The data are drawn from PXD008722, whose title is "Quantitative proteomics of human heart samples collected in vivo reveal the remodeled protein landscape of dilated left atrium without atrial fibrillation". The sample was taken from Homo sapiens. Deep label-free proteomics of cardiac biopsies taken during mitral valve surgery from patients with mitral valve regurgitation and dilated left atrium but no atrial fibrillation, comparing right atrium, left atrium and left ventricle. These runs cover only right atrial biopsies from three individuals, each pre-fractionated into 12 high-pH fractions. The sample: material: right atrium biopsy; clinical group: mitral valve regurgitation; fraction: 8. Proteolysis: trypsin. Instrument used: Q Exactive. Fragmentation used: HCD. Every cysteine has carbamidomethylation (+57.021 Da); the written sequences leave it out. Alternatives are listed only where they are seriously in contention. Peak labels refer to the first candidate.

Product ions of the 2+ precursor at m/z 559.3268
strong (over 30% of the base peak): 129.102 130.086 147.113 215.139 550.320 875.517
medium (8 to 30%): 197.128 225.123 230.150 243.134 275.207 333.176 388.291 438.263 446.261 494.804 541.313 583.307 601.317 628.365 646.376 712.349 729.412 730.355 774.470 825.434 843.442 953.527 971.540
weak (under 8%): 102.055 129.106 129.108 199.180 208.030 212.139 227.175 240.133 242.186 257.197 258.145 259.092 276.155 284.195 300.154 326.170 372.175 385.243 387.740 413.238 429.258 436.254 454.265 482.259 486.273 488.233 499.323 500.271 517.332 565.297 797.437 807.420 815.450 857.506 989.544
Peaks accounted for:
mz,ion
147.113,y1
275.207,y2
388.291,y3
517.332,y4
646.376,y5
774.470,y6
387.740,y6²⁺
875.517,y7
438.263,y7²⁺
494.804,y8²⁺
243.134,b2
601.317,b5
730.355,b6
843.442,b7
971.540,b8
486.273,b8²⁺
129.102,y1-H2O
130.086,y1-NH3
257.197,y2-H2O
499.323,y4-H2O
628.365,y5-H2O
857.506,y7-H2O
429.258,y7-H2O²⁺
225.123,b2-H2O
326.170,b3-H2O
454.265,b4-H2O
583.307,b5-H2O
712.349,b6-H2O
825.434,b7-H2O
953.527,b8-H2O
102.055,a1
215.139,a2
815.450,a7
550.320,prec-H2O²⁺
212.139,internal-TK-H2O
230.150,internal-TK
240.133,internal-KE-H2O
242.186,internal-LK
258.145,internal-KE
259.092,internal-EE
372.175,internal-EEL
488.233,internal-TKEE
500.271,internal-KEEL
Proposed sequence: ELTKEELKK
Confidence: high, 99%
Next best: n/a
Bond coverage: 8 of 8
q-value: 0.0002
Species: Homo sapiens
Neutral mass: 1116.639 Da